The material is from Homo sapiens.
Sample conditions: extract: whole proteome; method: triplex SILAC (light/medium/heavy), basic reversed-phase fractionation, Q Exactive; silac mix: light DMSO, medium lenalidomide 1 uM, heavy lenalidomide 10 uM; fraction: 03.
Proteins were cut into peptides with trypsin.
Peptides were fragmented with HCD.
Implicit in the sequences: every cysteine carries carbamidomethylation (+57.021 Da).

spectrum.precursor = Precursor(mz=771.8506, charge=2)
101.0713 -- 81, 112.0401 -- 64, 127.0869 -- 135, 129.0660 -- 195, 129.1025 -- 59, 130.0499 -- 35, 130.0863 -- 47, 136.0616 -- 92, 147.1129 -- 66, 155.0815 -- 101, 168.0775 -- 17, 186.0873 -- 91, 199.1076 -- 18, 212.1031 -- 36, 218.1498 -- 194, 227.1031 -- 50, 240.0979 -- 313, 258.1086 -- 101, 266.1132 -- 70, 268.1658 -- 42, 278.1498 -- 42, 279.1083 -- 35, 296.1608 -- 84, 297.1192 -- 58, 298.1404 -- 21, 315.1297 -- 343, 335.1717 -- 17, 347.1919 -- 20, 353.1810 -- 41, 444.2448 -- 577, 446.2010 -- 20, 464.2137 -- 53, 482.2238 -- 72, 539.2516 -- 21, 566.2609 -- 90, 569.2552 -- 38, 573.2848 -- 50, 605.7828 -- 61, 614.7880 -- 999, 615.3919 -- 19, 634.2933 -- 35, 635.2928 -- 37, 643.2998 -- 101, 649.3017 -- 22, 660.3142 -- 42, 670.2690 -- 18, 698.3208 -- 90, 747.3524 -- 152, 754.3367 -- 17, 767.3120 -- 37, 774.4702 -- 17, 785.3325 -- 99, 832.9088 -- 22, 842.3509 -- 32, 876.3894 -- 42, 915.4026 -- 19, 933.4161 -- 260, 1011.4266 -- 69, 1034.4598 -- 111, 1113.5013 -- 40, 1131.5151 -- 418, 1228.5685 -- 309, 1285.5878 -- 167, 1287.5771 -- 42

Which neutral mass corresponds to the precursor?
The value is 1541.687 Da, the product of (m/z − 1.00728) and 2.

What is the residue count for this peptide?
The peptide is 15 residues long.

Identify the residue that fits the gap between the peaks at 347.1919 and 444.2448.
Spacing 97.0529 -> proline (P), residue mass 97.0528.

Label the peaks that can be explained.
- y1, 147.11
- y2, 218.15
- y3, 347.19
- y4, 444.24
- y5, 573.28
- y6, 660.31
- y7, 747.35
- y8, 876.39
- y9, 933.42
- y10, 1034.46
- y11, 1131.52
- y11^2, 566.26
- y12, 1228.57
- y12^2, 614.79
- y13, 1285.59
- y13^2, 643.30
- b1, 130.05
- b2, 258.11
- b3, 315.13
- y1-18, 129.10
- y1-17, 130.09
- y9-18, 915.40
- y11-18, 1113.50
- y12-18^2, 605.78
- y13-18^2, 634.29
- y14-18^2, 698.32
- b2-18, 240.10
- b3-18, 297.12
- GP-28 internal, 127.09
- GP internal, 155.08
- QG internal, 186.09
- PT internal, 199.11
- EP internal, 227.10
- PPT-18 internal, 278.15
- PPT internal, 296.16
- PEA internal, 298.14
- GPPT internal, 353.18
- PPTGE internal, 482.22
- PPTGES internal, 569.26
- Imm-Q, 101.07

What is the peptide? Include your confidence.
[Acetyl]-SQGPPTGESSEPEAK
Probability correct: 0.99

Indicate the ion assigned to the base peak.
The peak at m/z 614.7880 is y12^2: the last 12 residues (PPTGESSEPEAK), charge 2+.

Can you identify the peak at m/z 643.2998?
The ion y13^2 gives the peak at m/z 643.2998; it corresponds to the last 13 residues (GPPTGESSEPEAK), charge 2+.

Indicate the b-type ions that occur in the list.
b1, b2 and b3.